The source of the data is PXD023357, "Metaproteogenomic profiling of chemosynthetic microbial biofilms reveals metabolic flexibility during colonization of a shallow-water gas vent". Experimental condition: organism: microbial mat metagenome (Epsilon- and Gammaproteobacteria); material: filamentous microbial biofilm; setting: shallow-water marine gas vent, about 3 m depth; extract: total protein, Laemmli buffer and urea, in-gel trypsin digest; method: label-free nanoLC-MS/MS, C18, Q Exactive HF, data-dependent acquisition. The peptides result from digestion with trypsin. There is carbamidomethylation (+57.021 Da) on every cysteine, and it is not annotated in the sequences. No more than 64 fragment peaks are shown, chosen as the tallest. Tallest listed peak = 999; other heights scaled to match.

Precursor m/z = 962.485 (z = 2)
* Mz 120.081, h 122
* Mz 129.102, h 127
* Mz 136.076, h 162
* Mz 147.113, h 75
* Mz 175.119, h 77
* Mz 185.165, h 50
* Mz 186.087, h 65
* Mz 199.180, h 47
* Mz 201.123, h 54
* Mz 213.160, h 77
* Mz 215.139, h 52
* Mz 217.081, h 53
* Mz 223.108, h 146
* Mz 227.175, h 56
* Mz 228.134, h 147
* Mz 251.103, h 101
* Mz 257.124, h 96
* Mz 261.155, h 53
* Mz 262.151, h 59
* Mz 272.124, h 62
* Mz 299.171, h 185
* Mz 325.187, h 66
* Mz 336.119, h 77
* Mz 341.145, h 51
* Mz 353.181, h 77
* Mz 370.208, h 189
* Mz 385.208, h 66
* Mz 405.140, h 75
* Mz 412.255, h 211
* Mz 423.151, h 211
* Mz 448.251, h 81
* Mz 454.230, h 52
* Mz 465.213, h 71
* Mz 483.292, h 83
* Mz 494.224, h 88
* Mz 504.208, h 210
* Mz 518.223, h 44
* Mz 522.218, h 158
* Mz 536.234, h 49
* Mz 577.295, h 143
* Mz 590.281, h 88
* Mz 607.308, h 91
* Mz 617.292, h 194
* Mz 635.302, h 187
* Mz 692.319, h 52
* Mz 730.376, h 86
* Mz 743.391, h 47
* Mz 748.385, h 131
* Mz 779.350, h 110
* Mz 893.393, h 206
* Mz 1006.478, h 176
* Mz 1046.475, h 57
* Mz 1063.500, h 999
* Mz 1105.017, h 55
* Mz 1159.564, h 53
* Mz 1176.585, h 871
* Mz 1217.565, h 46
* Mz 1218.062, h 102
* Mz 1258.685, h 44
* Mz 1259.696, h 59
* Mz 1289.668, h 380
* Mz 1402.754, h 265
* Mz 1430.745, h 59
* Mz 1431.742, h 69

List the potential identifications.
{"SYGDVLILGLNSDESVSR": "firm, 99%"}

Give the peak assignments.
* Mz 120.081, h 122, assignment unassigned
* Mz 129.102, h 127, assignment unassigned
* Mz 136.076, h 162, assignment immonium Y
* Mz 147.113, h 75, assignment unassigned
* Mz 175.119, h 77, assignment y1
* Mz 185.165, h 50, assignment int VL-CO
* Mz 186.087, h 65, assignment unassigned
* Mz 199.180, h 47, assignment int LI-CO
* Mz 201.123, h 54, assignment unassigned
* Mz 213.160, h 77, assignment int VL
* Mz 215.139, h 52, assignment unassigned
* Mz 217.081, h 53, assignment int ES
* Mz 223.108, h 146, assignment a2
* Mz 227.175, h 56, assignment int LI
* Mz 228.134, h 147, assignment int LN
* Mz 251.103, h 101, assignment b2
* Mz 257.124, h 96, assignment unassigned
* Mz 261.155, h 53, assignment unassigned
* Mz 262.151, h 59, assignment y2
* Mz 272.124, h 62, assignment int GDV
* Mz 299.171, h 185, assignment unassigned
* Mz 325.187, h 66, assignment unassigned
* Mz 336.119, h 77, assignment int YGD
* Mz 341.145, h 51, assignment unassigned
* Mz 353.181, h 77, assignment unassigned
* Mz 370.208, h 189, assignment unassigned
* Mz 385.208, h 66, assignment int GDVL
* Mz 405.140, h 75, assignment b4-H2O
* Mz 412.255, h 211, assignment unassigned
* Mz 423.151, h 211, assignment b4
* Mz 448.251, h 81, assignment y4
* Mz 454.230, h 52, assignment unassigned
* Mz 465.213, h 71, assignment unassigned
* Mz 483.292, h 83, assignment unassigned
* Mz 494.224, h 88, assignment a5
* Mz 504.208, h 210, assignment b5-H2O
* Mz 518.223, h 44, assignment unassigned
* Mz 522.218, h 158, assignment b5
* Mz 536.234, h 49, assignment unassigned
* Mz 577.295, h 143, assignment y5
* Mz 590.281, h 88, assignment unassigned
* Mz 607.308, h 91, assignment a6
* Mz 617.292, h 194, assignment b6-H2O
* Mz 635.302, h 187, assignment b6
* Mz 692.319, h 52, assignment y6
* Mz 730.376, h 86, assignment b7-H2O
* Mz 743.391, h 47, assignment unassigned
* Mz 748.385, h 131, assignment b7
* Mz 779.350, h 110, assignment y7
* Mz 893.393, h 206, assignment y8
* Mz 1006.478, h 176, assignment y9
* Mz 1046.475, h 57, assignment y10-NH3
* Mz 1063.500, h 999, assignment y10
* Mz 1105.017, h 55, assignment unassigned
* Mz 1159.564, h 53, assignment y11-NH3
* Mz 1176.585, h 871, assignment y11
* Mz 1217.565, h 46, assignment unassigned
* Mz 1218.062, h 102, assignment unassigned
* Mz 1258.685, h 44, assignment unassigned
* Mz 1259.696, h 59, assignment unassigned
* Mz 1289.668, h 380, assignment y12
* Mz 1402.754, h 265, assignment y13
* Mz 1430.745, h 59, assignment unassigned
* Mz 1431.742, h 69, assignment unassigned

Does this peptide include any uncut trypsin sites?
None.